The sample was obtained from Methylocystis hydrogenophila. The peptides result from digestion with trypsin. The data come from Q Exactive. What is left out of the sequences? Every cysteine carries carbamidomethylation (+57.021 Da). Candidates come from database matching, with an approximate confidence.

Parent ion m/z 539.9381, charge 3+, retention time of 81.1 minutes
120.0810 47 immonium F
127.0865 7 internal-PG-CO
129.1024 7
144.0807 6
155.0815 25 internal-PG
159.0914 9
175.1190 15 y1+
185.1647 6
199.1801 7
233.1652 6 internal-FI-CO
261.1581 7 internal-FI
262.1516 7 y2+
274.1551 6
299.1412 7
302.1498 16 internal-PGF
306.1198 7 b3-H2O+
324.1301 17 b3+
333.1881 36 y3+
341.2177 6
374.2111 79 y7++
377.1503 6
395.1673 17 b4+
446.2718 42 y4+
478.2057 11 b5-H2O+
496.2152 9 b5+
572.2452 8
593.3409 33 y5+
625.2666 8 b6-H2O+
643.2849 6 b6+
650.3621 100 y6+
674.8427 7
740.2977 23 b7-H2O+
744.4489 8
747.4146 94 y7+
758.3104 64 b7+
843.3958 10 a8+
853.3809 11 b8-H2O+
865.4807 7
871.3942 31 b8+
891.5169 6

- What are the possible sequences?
  EGHATFDLPGFIASR
ID confidence: 0.99

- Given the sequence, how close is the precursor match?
  The calculated value is m/z 539.9388, and the resulting error is -1.4 ppm.

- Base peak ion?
  The ion y6+ gives the peak at m/z 650.3621; it corresponds to the last 6 residues (GFIASR), charge 1+.